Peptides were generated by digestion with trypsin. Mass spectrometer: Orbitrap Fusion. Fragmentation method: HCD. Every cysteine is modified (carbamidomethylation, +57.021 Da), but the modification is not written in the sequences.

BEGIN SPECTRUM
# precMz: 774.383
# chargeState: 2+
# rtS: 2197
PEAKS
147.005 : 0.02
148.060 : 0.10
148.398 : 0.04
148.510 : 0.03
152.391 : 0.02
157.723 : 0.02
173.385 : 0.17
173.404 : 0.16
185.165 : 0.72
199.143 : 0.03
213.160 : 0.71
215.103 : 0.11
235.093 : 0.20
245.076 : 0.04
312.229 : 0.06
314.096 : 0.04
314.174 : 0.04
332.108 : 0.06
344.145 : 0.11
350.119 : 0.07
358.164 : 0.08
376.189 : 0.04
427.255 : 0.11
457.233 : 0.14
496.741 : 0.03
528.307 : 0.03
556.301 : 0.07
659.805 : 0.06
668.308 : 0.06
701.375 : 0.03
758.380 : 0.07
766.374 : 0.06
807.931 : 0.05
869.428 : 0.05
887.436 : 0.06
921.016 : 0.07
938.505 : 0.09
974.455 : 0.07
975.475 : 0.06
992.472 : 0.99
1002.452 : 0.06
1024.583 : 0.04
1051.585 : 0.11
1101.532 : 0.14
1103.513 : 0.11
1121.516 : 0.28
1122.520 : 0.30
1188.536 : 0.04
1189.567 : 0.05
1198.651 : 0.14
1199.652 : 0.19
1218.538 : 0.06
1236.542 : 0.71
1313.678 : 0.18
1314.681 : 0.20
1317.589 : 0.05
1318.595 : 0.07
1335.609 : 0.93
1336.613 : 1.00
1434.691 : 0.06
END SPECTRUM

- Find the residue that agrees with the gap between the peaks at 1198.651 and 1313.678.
  Between the peaks lies a gap of 115.027, matching aspartate (D), for which the residue mass is 115.027.

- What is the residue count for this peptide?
  The peptide has 13 residues.

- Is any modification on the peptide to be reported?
  No, none to report.

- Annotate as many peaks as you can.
  148.060 is y1 +E, 235.093 is y2 +S, 350.119 is y3 +D, 766.374 is y6 +RLF, 992.472 is y8 +PE, 496.741 is y8++, 1121.516 is y9 +E, 1236.542 is y10 +D, 1335.609 is y11 +V, 668.308 is y11++, 1434.691 is y12 +V, 213.160 is b2 +LV, 312.229 is b3 +V, 427.255 is b4 +D, 556.301 is b5 +E, 938.505 is b8 +PER, 1051.585 is b9 +L, 1198.651 is b10 +F, 1313.678 is b11 +D, 332.108 is y3-H2O, 974.455 is y8-H2O, 1103.513 is y9-H2O, 1218.538 is y10-H2O, 1317.589 is y11-H2O, 1318.595 is y11-NH3, 185.165 is a2, 528.307 is a5, 199.143 is internal-VV, 215.103 is internal-VD, 245.076 is internal-DE, 314.174 is internal-VVD, 344.145 is internal-VDE, 376.189 is internal-LFD, 1122.520 is y9 isotope, 1199.652 is b10 isotope, 1314.681 is b11 isotope, 1336.613 is y11 isotope

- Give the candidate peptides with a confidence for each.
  {"LVVDEPERLFDSE": "firm"}

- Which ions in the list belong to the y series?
  y1, y2, y3, y6, y8, y9, y10, y11 and y12.

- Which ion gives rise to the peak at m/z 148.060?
  The signal at m/z 148.060 corresponds to y1, namely the last residue (E), charge 1+.